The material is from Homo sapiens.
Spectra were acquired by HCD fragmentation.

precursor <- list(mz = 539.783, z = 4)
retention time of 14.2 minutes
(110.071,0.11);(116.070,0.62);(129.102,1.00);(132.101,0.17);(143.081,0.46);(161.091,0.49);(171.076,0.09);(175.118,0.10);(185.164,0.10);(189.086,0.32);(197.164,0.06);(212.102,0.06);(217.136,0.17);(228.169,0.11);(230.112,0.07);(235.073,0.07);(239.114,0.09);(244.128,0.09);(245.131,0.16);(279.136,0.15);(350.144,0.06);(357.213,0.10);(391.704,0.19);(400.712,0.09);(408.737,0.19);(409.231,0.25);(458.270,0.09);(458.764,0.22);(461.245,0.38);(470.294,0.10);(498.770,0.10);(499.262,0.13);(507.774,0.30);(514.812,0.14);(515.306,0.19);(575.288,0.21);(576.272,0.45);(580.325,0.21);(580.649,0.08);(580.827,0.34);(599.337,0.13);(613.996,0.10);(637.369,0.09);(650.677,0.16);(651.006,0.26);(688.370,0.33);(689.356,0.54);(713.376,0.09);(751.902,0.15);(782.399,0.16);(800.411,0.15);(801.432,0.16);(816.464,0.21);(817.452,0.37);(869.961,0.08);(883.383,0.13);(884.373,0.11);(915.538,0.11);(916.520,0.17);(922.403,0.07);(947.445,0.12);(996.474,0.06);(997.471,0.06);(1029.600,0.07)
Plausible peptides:
  STQTHVNDLMLVKLN(+0.98)SQAR 0.98
Modified residues: deamidation on N15
Calculated monoisotopic mass: 2155.1056 Da
Intensity explained: 47%
Backbone bonds with an ion: 14 of 18
Source protein: Kallikrein-7 (KLK7, P49862)
Species: Homo sapiens
Neutral mass: 2155.103 Da
Order taken from the database: S1-T2, N7-D8, S16-A18
Ion assignments: 175.118 = y1 | 461.245 = y4 | 576.272 = y5 | 689.356 = y6 | 817.452 = y7 | 409.231 = y7 2+ | 916.520 = y8 | 458.764 = y8 2+ | 1029.600 = y9 | 515.306 = y9 2+ | 580.827 = y10 2+ | 637.369 = y11 2+ | 751.902 = y13 2+ | 801.432 = y14 2+ | 869.961 = y15 2+ | 613.996 = y16 3+ | 189.086 = b2 | 883.383 = b8 | 996.474 = b9 | 400.712 = y7-NH3 2+ | 171.076 = b2-H2O | 161.091 = a2 | 212.102 = internal TQ-H2O | 217.136 = internal LM-CO | 228.169 = internal VK | 230.112 = internal TQ | 239.114 = internal TH | 245.131 = internal LM | 357.213 = internal KLN(+0.98) | 110.071 = Imm-H | 997.471 = b9 13C